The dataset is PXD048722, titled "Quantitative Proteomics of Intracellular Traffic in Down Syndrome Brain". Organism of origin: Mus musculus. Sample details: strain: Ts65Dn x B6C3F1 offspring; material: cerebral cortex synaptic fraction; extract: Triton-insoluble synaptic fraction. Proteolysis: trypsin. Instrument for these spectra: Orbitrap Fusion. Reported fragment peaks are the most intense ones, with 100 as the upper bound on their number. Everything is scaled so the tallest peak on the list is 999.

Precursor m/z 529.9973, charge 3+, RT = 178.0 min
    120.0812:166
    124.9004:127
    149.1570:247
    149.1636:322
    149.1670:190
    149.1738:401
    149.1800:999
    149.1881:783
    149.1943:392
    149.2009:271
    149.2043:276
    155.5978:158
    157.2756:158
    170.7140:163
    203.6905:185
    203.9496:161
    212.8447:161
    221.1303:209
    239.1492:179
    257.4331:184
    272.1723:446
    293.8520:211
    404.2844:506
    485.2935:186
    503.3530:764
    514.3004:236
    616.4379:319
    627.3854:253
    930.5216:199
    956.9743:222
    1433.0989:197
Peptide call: [TMTpro]-VVLPTFILEPR [99%]
PTMs: a TMTpro tag on the N-terminus; Bonds covered: 6 of 10; Protein match: Oxysterol-binding protein-related protein 8 (Osbpl8, B9EJ86); Location: 423-433; Order not fixed by the main ion series: P4-F6, L8-E9, P10-R11
Labelled peaks: y2 (272.1723); y4 (514.3004); y5 (627.3854); b1 (404.2844); b2 (503.3530); b3 (616.4379); imm(F) (120.0812)